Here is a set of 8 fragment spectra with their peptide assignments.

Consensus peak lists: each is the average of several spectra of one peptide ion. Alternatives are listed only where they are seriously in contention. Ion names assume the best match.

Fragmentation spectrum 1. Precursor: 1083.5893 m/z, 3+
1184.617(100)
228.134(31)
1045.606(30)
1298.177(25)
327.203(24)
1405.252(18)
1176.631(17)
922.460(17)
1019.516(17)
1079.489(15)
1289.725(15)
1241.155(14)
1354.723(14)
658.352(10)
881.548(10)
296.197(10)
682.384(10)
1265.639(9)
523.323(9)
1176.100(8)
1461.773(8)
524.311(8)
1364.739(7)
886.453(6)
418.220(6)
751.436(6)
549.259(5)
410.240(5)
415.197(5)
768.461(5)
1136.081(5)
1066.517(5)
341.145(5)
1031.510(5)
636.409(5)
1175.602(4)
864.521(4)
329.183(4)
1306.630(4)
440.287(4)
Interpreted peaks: 1184.617 (y20(2+)); 228.134 (b2); 1045.606 (y9); 1298.177 (y22(2+)); 327.203 (b3); 1405.252 (y24(2+)); 1176.631 (y10); 1289.725 (y11); 1241.155 (y21(2+)); 1354.723 (y23(2+)); 881.548 (b8); 1176.100 (y20-17(2+)); 1461.773 (y25(2+)); 524.311 (b5-17); 886.453 (y15-18(2+)); 751.436 (b7-17); 768.461 (b7); 1136.081 (y19(2+)); 341.145 (internal PQD); 636.409 (b6-18); 1175.602 (y20-18(2+)); 864.521 (b8-17); 329.183 (internal TLN); 440.287 (b4)
Top candidate: LNVLTLNLPPLRDC[+57.0215]PQDIMPLTELFVAR
How sure: strong

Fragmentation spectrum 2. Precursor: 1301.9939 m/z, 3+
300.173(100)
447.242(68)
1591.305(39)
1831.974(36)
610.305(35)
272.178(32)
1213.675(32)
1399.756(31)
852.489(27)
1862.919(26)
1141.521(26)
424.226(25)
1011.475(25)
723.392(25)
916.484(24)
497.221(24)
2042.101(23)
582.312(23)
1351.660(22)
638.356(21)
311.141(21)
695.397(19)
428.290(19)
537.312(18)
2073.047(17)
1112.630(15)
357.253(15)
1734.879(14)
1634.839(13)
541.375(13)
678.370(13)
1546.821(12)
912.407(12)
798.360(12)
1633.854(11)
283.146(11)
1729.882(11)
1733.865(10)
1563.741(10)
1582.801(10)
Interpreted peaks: 300.173 (b2); 447.242 (b3); 1591.305 (y27(2+)); 1831.974 (y16); 610.305 (b4); 272.178 (a2); 1213.675 (y11); 1399.756 (y12); 1862.919 (b14); 424.226 (internal FYL); 723.392 (b5); 916.484 (y16(2+)); 497.221 (internal WFY); 2042.101 (y18); 582.312 (a4); 311.141 (internal FY); 695.397 (a5); 428.290 (y4); 2073.047 (b16); 1112.630 (y10); 357.253 (y3); 1734.879 (b13+i); 1634.839 (y14+i); 541.375 (y5); 1546.821 (y13); 798.360 (internal PVDYWH); 1633.854 (y14); 283.146 (internal FY-28); 1733.865 (b13); 1582.801 (y27-17(2+))
Top candidate: LWFYLPVDYWHNVEPLPTSFWTEDVEVIALPK
How sure: very strong

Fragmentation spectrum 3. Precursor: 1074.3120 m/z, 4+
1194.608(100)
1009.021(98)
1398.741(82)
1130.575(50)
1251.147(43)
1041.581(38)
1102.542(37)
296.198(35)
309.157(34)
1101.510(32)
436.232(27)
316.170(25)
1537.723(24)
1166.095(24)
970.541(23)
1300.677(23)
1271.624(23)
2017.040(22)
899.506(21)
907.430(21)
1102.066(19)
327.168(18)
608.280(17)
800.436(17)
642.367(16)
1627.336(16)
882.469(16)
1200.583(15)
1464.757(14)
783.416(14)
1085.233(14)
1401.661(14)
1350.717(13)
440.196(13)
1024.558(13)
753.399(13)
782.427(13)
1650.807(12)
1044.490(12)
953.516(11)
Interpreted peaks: 1194.608 (y23(2+)); 1009.021 (y19(2+)); 1398.741 (y27(2+)); 1130.575 (y21(2+)); 1251.147 (y24(2+)); 1041.581 (b11); 296.198 (internal PVV); 1101.510 (y10); 436.232 (y3); 316.170 (b3); 1537.723 (y14); 1166.095 (y22(2+)); 970.541 (b10); 1300.677 (y25(2+)); 1271.624 (y12); 2017.040 (y19); 899.506 (b9); 907.430 (y8); 1102.066 (y20(2+)); 327.168 (internal PAGT); 608.280 (y5); 800.436 (b8); 642.367 (b6); 1627.336 (y32(2+)); 1200.583 (y11); 783.416 (b8-17); 1085.233 (y32(3+)); 1350.717 (b15-17); 1024.558 (b11-17); 782.427 (b8-18); 1650.807 (y15); 1044.490 (y9); 953.516 (b10-17)
Top candidate: MALVNLSAVAAPAGTMPVVLGAGWPGVLLHEAVGHGLEGDFNR
How sure: very strong

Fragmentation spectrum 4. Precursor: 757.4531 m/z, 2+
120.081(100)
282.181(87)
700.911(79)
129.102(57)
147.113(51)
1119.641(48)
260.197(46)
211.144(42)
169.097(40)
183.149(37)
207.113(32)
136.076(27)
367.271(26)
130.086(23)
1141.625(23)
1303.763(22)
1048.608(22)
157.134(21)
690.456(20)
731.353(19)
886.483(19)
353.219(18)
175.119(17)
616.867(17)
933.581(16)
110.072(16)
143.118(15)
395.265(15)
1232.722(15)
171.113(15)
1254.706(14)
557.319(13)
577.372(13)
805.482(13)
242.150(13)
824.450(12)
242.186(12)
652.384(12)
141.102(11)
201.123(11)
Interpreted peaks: 120.081 (immonium F); 282.181 (b3); 700.911 (y13(2+)); 129.102 (y1-18); 147.113 (y1); 1119.641 (y10); 260.197 (y2); 211.144 (b2); 169.097 (internal PA); 183.149 (a2); 367.271 (a4); 130.086 (y1-17); 1141.625 (b11); 1303.763 (y12); 1048.608 (y9); 690.456 (y6); 353.219 (internal PAIA); 616.867 (y11(2+)); 933.581 (y8); 143.118 (internal IG-28); 395.265 (b4); 1232.722 (y11); 171.113 (internal IG); 1254.706 (b12); 577.372 (y5); 805.482 (y7); 824.450 (b8); 242.186 (y2-18); 652.384 (y12(2+)); 141.102 (internal PA-28)
Top candidate: LPAIADKDIGFILK
How sure: very strong

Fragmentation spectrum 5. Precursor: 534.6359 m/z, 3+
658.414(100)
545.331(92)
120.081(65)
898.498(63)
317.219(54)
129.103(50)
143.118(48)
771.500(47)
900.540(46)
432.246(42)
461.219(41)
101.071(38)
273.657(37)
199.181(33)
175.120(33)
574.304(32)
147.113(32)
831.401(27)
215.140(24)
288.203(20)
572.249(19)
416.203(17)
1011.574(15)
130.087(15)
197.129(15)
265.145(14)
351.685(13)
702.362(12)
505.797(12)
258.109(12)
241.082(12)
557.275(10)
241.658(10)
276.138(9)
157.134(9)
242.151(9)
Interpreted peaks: 658.414 (y6); 545.331 (y5); 317.219 (y3); 129.103 (y1-18); 771.500 (y7); 900.540 (y8); 432.246 (y4); 461.219 (b4); 101.071 (immonium Q); 574.304 (b5); 147.113 (y1); 831.401 (b7); 416.203 (b7(2+)); 1011.574 (y9-17); 130.087 (y1-17); 351.685 (b6(2+)); 702.362 (b6); 505.797 (y9-18(2+)); 258.109 (internal QE); 557.275 (b5-17); 276.138 (b2); 242.151 (internal LQ)
Top candidate: M[+15.9949]KNALQELIIDGIK
How sure: very strong

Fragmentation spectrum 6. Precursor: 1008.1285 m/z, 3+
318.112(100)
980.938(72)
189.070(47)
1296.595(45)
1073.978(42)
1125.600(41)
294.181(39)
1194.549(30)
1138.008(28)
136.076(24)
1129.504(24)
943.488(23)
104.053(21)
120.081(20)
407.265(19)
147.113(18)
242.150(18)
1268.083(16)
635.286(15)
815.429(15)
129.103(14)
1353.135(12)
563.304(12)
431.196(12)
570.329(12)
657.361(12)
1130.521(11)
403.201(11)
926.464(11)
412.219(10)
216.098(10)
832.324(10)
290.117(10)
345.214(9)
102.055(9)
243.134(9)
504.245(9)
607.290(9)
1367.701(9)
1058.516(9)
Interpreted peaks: 318.112 (b3); 980.938 (y17(2+)); 189.070 (b2); 1296.595 (y22(2+)); 1073.978 (y18(2+)); 294.181 (y2); 1194.549 (y20(2+)); 1138.008 (y19(2+)); 136.076 (immonium Y); 1129.504 (y19-17(2+)); 943.488 (y8); 104.053 (immonium M); 120.081 (immonium F); 407.265 (y3); 147.113 (y1); 242.150 (internal IQ); 1268.083 (y21(2+)); 635.286 (b6); 815.429 (y7); 129.103 (y1-18); 1353.135 (y23(2+)); 431.196 (b4); 570.329 (y4); 657.361 (y5); 403.201 (a4); 926.464 (y8-17); 290.117 (a3); 102.055 (immonium E); 243.134 (internal EL); 607.290 (a6); 1058.516 (y9)
Top candidate: MGELGFIQWPC[+57.0215]RDTSDADQGTSYLFK
How sure: very strong

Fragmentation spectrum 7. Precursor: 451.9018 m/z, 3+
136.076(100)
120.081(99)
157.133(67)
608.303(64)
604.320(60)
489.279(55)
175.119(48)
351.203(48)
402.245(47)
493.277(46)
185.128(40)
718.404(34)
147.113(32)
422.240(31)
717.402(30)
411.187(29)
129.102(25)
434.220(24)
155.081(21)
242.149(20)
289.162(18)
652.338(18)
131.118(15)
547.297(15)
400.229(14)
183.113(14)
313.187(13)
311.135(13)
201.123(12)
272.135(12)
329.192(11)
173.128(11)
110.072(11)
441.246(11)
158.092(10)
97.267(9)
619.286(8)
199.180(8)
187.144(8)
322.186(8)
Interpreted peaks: 136.076 (immonium Y); 120.081 (immonium F); 489.279 (y4); 175.119 (y1); 402.245 (y3); 242.149 (b2); 289.162 (y2); 652.338 (y5); 313.187 (b3); 272.135 (y2-17); 441.246 (b5); 158.092 (y1-17)
Top candidate: LQAGAFNYSLNR
How sure: very strong

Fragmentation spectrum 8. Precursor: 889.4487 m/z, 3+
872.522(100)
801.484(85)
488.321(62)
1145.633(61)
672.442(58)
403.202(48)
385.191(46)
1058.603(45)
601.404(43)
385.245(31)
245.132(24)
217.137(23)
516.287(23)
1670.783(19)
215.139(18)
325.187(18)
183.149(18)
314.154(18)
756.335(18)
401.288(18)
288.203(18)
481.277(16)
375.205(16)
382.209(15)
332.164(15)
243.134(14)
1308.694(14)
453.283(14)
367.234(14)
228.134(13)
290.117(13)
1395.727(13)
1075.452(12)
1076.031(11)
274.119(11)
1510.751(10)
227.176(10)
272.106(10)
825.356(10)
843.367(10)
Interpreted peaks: 872.522 (y8); 801.484 (y7); 488.321 (y4); 1145.633 (y10); 672.442 (y6); 403.202 (b4); 385.191 (b4-18); 1058.603 (y9); 601.404 (y5); 385.245 (internal AISL); 245.132 (b2); 217.137 (a2); 516.287 (b5); 1670.783 (y14); 325.187 (internal PLN); 314.154 (b3-18); 401.288 (y3); 288.203 (y2); 481.277 (internal PLNGV); 375.205 (a4); 382.209 (internal PLNG); 332.164 (b3); 1308.694 (y11); 228.134 (internal LN); 290.117 (internal MSA); 1395.727 (y12); 1076.031 (y19(2+)); 274.119 (internal SW); 1510.751 (y13); 227.176 (internal LL); 272.106 (internal MSA-18)
Top candidate: LMSAIPLNGVC[+57.0215]DSYSWAEAISLLR
How sure: very strong

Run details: Origin (species): Escherichia coli. Note that fragmentation was by HCD.